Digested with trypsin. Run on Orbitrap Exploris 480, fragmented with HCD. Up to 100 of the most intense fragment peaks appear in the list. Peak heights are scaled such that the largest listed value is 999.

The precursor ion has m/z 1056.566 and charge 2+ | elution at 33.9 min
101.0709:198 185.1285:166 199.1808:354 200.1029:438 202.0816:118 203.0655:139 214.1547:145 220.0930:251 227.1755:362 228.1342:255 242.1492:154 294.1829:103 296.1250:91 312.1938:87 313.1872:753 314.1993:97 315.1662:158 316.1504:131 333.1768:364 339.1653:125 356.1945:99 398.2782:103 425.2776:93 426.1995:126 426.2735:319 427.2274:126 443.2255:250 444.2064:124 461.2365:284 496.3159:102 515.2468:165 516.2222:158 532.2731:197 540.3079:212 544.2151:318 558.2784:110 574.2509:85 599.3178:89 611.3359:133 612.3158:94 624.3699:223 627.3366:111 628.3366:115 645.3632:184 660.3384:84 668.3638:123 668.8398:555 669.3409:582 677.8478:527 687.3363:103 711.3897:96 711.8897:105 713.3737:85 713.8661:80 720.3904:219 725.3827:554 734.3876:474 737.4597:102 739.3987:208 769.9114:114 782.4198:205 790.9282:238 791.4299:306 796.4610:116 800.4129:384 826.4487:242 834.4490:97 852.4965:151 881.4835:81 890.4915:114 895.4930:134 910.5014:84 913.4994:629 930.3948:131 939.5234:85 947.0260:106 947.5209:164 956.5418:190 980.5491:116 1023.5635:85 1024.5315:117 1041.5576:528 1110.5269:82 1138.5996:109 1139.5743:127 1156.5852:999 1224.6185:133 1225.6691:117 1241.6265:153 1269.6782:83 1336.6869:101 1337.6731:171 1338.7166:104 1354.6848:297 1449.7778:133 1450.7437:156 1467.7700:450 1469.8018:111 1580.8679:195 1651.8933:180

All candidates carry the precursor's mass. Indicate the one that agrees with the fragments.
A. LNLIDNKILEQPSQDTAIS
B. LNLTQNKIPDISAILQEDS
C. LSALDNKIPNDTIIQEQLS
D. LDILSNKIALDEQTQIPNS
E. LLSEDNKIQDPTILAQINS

Candidate E. Counting the matched b and y ions gives 1 for A, 1 for B, 0 for C, 3 for D and 21 for E.

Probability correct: 0.99
Peak identities: 101.0709 [imm Q]; 185.1285 [int. LA]; 199.1808 [a2]; 200.1029 [int. AQ]; 202.0816 [y2-H2O]; 203.0655 [y2-NH3]; 214.1547 [int. IQ-CO]; 220.0930 [y2]; 227.1755 [b2]; 228.1342 [int. IN]; 242.1492 [int. IQ]; 294.1829 [int. PTI-H2O]; 312.1938 [int. PTI]; 313.1872 [int. LAQ]; 315.1662 [y3-H2O]; 316.1504 [y3-NH3]; 333.1768 [y3]; 356.1945 [int. QIN]; 425.2776 [int. PTIL]; 426.2735 [int. ILAQ]; 427.2274 [int. AQIN]; 443.2255 [y4-H2O]; 444.2064 [y4-NH3]; 461.2365 [y4]; 496.3159 [int. PTILA]; 515.2468 [y5-NH3]; 532.2731 [y5]; 558.2784 [b5]; 624.3699 [int. PTILAQ]; 628.3366 [y6-NH3]; 645.3632 [y6]; 668.8398 [b12-H2O 2+]; 669.3409 [b12-H2O 2+ isotope]; 677.8478 [b12 2+]; 725.3827 [b13-H2O 2+]; 734.3876 [b13 2+]; 790.9282 [b14 2+]; 791.4299 [b14 2+ isotope]; 800.4129 [b7]; 826.4487 [b15 2+]; 895.4930 [b8-H2O]; 913.4994 [b8]; 939.5234 [y9-NH3]; 947.0260 [b17 2+]; 947.5209 [b17 2+ isotope]; 956.5418 [y9]; 1024.5315 [b9-NH3]; 1041.5576 [b9]; 1156.5852 [b10]; 1336.6869 [b12-H2O]; 1354.6848 [b12]; 1450.7437 [b13-NH3]; 1467.7700 [b13]; 1580.8679 [b14]; 1651.8933 [b15]